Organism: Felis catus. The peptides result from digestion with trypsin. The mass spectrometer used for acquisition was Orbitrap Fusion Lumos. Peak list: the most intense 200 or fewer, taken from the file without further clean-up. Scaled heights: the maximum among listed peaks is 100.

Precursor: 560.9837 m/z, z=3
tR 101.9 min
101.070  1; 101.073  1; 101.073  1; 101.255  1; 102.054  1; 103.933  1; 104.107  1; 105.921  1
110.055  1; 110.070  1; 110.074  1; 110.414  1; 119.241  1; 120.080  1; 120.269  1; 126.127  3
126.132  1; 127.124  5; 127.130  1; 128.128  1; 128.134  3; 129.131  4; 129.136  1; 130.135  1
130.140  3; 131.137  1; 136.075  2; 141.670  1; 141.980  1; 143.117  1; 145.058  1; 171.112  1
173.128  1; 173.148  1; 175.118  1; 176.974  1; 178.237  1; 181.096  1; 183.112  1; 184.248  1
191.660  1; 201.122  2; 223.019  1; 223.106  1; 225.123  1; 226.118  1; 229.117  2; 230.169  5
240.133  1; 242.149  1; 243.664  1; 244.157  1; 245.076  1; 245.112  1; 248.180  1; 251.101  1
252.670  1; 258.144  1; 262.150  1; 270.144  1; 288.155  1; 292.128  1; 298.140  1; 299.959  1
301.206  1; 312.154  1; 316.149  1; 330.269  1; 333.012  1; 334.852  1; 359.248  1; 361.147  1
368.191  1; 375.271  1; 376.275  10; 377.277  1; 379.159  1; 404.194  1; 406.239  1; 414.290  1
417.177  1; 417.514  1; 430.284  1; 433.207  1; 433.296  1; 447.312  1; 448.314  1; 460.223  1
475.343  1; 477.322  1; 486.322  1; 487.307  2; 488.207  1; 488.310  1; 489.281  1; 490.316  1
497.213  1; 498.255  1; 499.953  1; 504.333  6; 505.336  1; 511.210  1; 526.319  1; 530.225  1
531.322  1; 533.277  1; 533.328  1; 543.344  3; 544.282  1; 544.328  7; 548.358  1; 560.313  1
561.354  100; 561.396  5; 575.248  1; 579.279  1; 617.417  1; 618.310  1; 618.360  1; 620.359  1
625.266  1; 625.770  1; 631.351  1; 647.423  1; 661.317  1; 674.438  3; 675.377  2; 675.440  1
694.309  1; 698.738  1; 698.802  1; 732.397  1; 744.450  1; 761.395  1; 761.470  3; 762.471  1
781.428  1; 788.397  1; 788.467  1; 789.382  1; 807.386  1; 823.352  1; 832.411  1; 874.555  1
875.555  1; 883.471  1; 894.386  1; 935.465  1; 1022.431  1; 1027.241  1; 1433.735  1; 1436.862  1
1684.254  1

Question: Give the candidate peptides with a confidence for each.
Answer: VESLSYQLSGLQK(+229.16)
Certainty: confident

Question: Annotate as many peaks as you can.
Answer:
376.275 y_1
504.333 y_2
230.169 cleaved tag
127.124 reporter
129.131 reporter
761.470 y_5
130.140 reporter
126.127 reporter
128.134 reporter
674.438 y_4
201.122 a_2
136.075 imm(Y)
487.307 y_2-NH3
229.117 b_2
131.137 reporter
377.277 y_1 M+1
505.336 y_2 M+1
874.555 y_6
316.149 b_3
762.471 y_5 M+1
617.417 y_3
486.322 y_2-H2O
101.070 imm(Q)
292.128 int(YQ)
675.440 y_4 M+1
102.054 imm(E)
875.555 y_6 M+1
244.157 y_2-NH3^2
128.128 reporter
223.106 int(SY-CO)
252.670 y_2^2
498.255 b_5-H2O
298.140 b_3-H2O
288.155 a_3
789.382 b_7-H2O
126.132 reporter
143.117 int(GL-CO)
379.159 int(SYQ)
807.386 b_7
129.136 reporter
251.101 int(SY)
661.317 b_6-H2O
359.248 y_1-NH3
127.130 reporter
240.133 int(LSG-H2O)
744.450 y_5-NH3
258.144 int(LSG)
130.135 reporter
488.310 y_2-NH3 M+1
242.149 int(QL)
361.147 int(SYQ-H2O)
171.112 int(GL)

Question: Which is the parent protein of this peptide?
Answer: Lamin B2 (LMNB2, A0ABI7YKX7), residues 326 to 338.

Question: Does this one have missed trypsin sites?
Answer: None present.

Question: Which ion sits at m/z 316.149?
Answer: mz=316.149; ion=b_3; description=the first 3 residues (VES), charge 1+

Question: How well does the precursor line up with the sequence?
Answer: Theoretical m/z 560.9838; mass error -0.2 ppm.